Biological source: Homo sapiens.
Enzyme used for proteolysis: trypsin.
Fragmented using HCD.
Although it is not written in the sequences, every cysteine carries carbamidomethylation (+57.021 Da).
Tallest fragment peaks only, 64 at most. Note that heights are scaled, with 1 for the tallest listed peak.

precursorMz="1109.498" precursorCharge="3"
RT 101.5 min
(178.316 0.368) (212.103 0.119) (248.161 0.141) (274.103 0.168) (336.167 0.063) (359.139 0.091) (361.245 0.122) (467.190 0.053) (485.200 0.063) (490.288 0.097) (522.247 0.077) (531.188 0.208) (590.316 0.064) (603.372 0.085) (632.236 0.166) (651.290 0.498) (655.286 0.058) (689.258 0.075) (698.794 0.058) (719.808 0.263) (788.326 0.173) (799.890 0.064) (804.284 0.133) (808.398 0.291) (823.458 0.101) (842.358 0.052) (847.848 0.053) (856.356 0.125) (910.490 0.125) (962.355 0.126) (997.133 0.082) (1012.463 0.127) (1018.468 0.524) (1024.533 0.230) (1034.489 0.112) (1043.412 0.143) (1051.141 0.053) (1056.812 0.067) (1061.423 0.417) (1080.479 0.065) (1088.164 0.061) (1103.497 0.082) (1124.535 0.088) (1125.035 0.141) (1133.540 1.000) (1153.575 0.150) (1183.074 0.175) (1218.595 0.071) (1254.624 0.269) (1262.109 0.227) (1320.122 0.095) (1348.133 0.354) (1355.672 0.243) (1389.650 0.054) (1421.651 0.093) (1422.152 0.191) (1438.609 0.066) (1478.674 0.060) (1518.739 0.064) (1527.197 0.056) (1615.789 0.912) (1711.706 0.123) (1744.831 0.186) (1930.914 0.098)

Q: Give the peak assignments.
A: 248.161 [y2], 361.245 [y3], 490.288 [y4], 603.372 [y5], 823.458 [y7], 910.490 [y8], 1024.533 [y9], 1153.575 [y10], 1254.624 [y11], 1355.672 [y12], 1518.739 [y13], 1615.789 [y14], 808.398 [y14^2], 1744.831 [y15], 1930.914 [y16], 1034.489 [y17^2], 1133.540 [y19^2], 1183.074 [y20^2], 1218.595 [y21^2], 1262.109 [y22^2], 1348.133 [y24^2], 1421.651 [y25^2], 1478.674 [y26^2], 1527.197 [y27^2], 1018.468 [y27^3], 1056.812 [y28^3], 274.103 [b3], 485.200 [b5], 632.236 [b6], 689.258 [b7], 804.284 [b8], 962.355 [b10], 1061.423 [b11], 698.794 [b14^2], 1711.706 [b16], 856.356 [b16^2], 799.890 [y14-NH3^2], 1124.535 [y19-H2O^2], 1125.035 [y19-NH3^2], 1389.650 [y25-CH4SO^2], 467.190 [b5-H2O], 1043.412 [b11-H2O], 847.848 [b16-NH3^2], 1088.164 [precursor-CH4SO^3], 1103.497 [precursor-H2O^3], 212.103 [internal PN], 336.167 [internal PTH], 359.139 [internal PNM[Oxidation]], 522.247 [internal PTHW], 531.188 [internal PNM[Oxidation]GD], 651.290 [internal PTHWE], 1422.152 [y25^2 13C]

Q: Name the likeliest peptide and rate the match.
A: TGDPNM[Oxidation]GDSAVPTHWEPYTTENSGYLEITK
Posterior probability: 99%
Next best: nothing close